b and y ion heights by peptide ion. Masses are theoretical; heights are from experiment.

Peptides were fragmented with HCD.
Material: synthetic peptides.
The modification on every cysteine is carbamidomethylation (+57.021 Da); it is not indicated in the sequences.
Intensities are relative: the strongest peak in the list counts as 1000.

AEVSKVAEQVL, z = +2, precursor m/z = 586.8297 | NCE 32
132.102: 230 (y1)
201.087: 1000 (b2)
231.170: 330 (y2)
300.155: 160 (b3)
343.198: 10 (b7^2+)
359.229: 20 (y3)
387.187: 70 (b4)
407.719: 50 (b8^2+)
471.748: 90 (b9^2+)
515.282: 160 (b5)
521.282: 30 (b10^2+)
614.351: 300 (b6)
685.388: 160 (b7)
786.472: 70 (y7)
814.430: 370 (b8)
873.504: 200 (y8)
942.489: 820 (b9)
972.572: 170 (y9)
1041.557: 90 (b10)

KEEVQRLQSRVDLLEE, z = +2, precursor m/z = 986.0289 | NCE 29
734.897: 1000 (b12^2+)
792.939: 167 (y13^2+)
857.460: 333 (y14^2+)
912.502: 500 (b15^2+)

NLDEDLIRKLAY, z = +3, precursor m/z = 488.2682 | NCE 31
182.081: 210 (y1)
228.134: 90 (b2)
253.118: 110 (y2)
325.703: 20 (y5^2+)
366.202: 10 (y3)
382.245: 40 (y6^2+)
438.787: 180 (y7^2+)
494.297: 20 (y4)
496.300: 180 (y8^2+)
560.822: 320 (y9^2+)
618.335: 1000 (y10^2+)
650.398: 70 (y5)
674.877: 150 (y11^2+)
763.482: 60 (y6)
876.567: 30 (y7)
991.594: 50 (y8)

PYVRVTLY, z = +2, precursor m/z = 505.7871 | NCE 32
182.081: 610 (y1)
258.650: 20 (b4^2+)
261.123: 170 (b2)
295.165: 110 (y2)
308.184: 40 (b5^2+)
358.708: 370 (b6^2+)
415.250: 70 (b7^2+)
516.293: 200 (b4)
615.361: 330 (b5)
651.382: 130 (y5)
716.409: 500 (b6)
750.451: 840 (y6)
829.493: 370 (b7)
913.514: 1000 (y7)

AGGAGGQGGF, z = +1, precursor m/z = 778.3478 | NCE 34
129.066: 190 (b2)
166.086: 280 (y1)
186.087: 1000 (b3)
223.108: 200 (y2)
257.124: 580 (b4)
280.129: 180 (y3)
314.146: 610 (b5)
371.167: 460 (b6)
408.188: 190 (y4)
465.209: 120 (y5)
499.226: 230 (b7)
522.231: 190 (y6)
556.247: 80 (b8)
650.289: 50 (y8)

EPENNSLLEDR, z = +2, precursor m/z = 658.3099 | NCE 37
175.119: 740 (y1)
227.103: 110 (b2)
290.146: 670 (y2)
419.188: 740 (y3)
532.273: 1000 (y4)
593.789: 60 (y10^2+)
645.357: 590 (y5)
732.389: 830 (y6)
846.432: 520 (y7)
960.474: 410 (y8)
1089.517: 340 (y9)